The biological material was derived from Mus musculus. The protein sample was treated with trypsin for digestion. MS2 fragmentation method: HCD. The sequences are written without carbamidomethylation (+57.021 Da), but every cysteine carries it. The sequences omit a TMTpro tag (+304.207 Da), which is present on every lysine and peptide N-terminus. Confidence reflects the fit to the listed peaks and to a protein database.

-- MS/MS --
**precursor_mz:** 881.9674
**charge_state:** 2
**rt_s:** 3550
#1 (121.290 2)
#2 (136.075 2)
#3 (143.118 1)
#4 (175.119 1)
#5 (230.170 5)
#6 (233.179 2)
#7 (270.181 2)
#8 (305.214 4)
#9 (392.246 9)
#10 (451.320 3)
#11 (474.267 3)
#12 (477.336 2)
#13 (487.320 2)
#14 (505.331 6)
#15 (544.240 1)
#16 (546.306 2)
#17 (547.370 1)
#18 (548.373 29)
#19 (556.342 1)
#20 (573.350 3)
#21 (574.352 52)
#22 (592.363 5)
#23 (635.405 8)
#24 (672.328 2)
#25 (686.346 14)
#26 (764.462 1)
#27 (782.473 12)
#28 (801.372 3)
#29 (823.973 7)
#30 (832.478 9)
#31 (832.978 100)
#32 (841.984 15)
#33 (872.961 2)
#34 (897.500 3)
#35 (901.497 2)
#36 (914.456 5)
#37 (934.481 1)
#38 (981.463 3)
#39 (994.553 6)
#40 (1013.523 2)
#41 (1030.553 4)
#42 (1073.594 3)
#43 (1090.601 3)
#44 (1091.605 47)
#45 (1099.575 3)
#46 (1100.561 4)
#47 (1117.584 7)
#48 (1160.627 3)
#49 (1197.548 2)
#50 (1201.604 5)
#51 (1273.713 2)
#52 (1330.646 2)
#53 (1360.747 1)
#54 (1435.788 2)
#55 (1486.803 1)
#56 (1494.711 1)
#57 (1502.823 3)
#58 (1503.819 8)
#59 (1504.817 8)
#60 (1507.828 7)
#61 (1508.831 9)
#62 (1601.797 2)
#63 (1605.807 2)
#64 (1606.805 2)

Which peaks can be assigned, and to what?
ion	m/z
y1 +K	451.320
y2 +P	548.373
y3 +S	635.405
y4 +F	782.473
y5 +D	897.500
y6 +P	994.553
y7 +P	1091.605
y7++	546.306
y9++ +IS[+79.9663]	686.346
b1 +S	392.246
b2 +I	505.331
b3 +S[+79.9663]	672.328
b6 +PPD	981.463
y4-H2O	764.462
y7-H2O	1073.594
y8-H3PO4	1160.627
y9-H3PO4	1273.713
b2-H2O	487.320
b3-H3PO4	574.352
b7-H3PO4	1030.553
b8-H3PO4	1117.584
b8-H2O	1197.548
a2	477.336
parent-H3PO4++	832.978
parent-H2O++	872.961
PPDFS internal	544.240
whole tag	305.214

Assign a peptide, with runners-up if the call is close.
1. SIS[+79.9663]PPDFSPK [confident]

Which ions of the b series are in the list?
b1, b2, b3 and b6.

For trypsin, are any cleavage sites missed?
None.

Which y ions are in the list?
y1, y2, y3, y4, y5, y6, y7 and y9.

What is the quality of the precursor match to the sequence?
Calculated m/z 881.9673 implies an error of +0.2 ppm.